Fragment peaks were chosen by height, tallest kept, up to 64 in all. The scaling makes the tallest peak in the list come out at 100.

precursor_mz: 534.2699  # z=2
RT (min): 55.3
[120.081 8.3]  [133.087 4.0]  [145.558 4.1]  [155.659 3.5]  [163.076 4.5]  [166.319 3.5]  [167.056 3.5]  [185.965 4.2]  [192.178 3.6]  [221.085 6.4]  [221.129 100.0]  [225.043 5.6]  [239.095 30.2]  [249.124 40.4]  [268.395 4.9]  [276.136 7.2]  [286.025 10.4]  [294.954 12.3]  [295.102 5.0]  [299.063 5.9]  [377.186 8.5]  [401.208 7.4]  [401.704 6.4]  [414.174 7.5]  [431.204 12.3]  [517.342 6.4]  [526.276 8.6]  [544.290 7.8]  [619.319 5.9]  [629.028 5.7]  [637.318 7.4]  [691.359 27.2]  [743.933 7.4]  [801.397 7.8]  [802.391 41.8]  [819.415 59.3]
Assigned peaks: 431.204 = y3, 544.290 = y4, 691.359 = y5, 819.415 = y6, 249.124 = b2, 377.186 = b3, 276.136 = y2-H2O, 414.174 = y3-NH3, 526.276 = y4-H2O, 802.391 = y6-NH3, 619.319 = b5-H2O, 221.129 = a2, 120.081 = Imm-F
Sequence: TFQFLHQF
Certainty: almost certain
Formula: C53H70N12O12 | Theoretical neutral mass: 1066.5236 Da | Mass error: +1.5 ppm | Bond coverage: 4 of 7 | Taxon: Homo sapiens | Order taken from the database: T1-F2, H6-F8

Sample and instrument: The biological source of the sample is Homo sapiens. Precursors were fragmented using HCD.